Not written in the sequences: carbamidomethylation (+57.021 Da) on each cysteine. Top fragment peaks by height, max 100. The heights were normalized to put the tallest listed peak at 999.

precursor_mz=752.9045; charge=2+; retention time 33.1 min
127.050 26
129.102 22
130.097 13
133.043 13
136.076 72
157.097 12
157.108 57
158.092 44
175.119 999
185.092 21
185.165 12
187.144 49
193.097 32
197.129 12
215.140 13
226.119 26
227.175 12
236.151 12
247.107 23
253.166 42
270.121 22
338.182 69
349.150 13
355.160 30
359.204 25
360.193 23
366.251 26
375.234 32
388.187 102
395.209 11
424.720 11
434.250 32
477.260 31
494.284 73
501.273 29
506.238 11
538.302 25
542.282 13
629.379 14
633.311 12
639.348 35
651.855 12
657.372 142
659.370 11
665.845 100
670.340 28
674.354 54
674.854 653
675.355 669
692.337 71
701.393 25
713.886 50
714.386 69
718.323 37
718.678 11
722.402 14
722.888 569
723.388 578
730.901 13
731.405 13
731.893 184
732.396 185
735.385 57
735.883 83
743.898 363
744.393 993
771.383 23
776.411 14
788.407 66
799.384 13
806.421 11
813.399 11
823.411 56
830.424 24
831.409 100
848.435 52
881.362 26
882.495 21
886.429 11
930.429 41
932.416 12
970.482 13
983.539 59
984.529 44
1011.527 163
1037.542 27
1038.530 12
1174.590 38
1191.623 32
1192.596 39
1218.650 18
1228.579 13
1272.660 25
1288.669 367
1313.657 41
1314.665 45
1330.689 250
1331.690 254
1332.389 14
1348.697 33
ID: [Gln->pyro-Glu]-QYLLRPQEYRR, probability 0.98
Modifications: cyclisation to pyroglutamate on the N-terminus; Elemental formula: C68H105N21O18; Monoisotopic mass: 1503.7946 Da; Share of listed intensity explained: 45%; Protein match: Gamma-crystallin C (CRYGC, P07315); Protein positions: 143-153; Protein's organism: Homo sapiens; Measured neutral mass: 1503.794 Da; Stretches of unproven order: Q1-L3, P6-E8
Annotation: y1 +R at 175.119 | y3 +YR at 494.284 | y6 +PQE at 848.435 | y6++ at 424.720 | b3 +[Gln->pyro-Glu]-QYL at 388.187 | b4 +L at 501.273 | b5 +R at 657.372 | b8 +PQE at 1011.527 | b9 +Y at 1174.590 | b10 +R at 1330.689 | b10++ at 665.845 | y1-H2O at 157.108 | y1-NH3 at 158.092 | y3-NH3 at 477.260 | y6-H2O at 830.424 | y6-NH3 at 831.409 | b10-NH3 at 1313.657 | a2 at 247.107 | a3 at 360.193 | a5 at 629.379 | precursor-H2O++ at 743.898 | precursor-NH3++ at 744.393 | int. PQ at 226.119 | int. LL at 227.175 | int. PQE at 355.160 | immonium Y at 136.076 | b10-NH3 isotope at 1314.665 | b10 isotope at 1331.690

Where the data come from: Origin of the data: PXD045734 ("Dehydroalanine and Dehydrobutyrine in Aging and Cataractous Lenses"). organism=Homo sapiens. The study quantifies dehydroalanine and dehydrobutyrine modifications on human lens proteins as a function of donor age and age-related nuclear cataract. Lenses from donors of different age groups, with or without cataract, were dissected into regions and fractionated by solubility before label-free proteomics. Sample conditions: material: lens fiber cells; extract: urea-insoluble fraction. Digestion: trypsin. Fragmentation: HCD; instrument: Q Exactive.